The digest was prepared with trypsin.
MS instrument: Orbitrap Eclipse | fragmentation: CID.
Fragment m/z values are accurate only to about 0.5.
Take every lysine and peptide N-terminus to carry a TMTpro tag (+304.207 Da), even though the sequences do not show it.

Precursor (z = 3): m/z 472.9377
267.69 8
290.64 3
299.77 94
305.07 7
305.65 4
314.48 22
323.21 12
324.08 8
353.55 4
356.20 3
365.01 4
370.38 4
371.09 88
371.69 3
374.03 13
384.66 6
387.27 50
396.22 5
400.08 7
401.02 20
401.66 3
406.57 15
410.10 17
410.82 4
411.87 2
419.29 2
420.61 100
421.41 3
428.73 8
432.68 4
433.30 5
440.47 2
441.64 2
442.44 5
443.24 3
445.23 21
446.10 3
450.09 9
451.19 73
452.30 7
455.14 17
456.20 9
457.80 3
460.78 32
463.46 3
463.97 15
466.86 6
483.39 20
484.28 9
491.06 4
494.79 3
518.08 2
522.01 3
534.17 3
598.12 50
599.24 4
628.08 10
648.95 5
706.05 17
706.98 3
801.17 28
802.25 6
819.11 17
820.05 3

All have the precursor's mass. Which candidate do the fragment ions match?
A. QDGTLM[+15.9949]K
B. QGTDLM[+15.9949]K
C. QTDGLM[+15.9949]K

C. Matched b and y ions by option: 8 for A, 8 for B and 11 for C.

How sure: very strong, 99%
Peaks accounted for:
451.19: y1
598.12: y2
299.77: y2^2+
384.66: y4^2+
534.17: b2
267.69: b2^2+
706.05: b4
819.11: b5
410.10: b5^2+
801.17: b5-H2O
401.02: b5-H2O^2+
452.30: y1 13C
599.24: y2 13C
706.98: b4 13C
802.25: b5-H2O 13C
820.05: b5 13C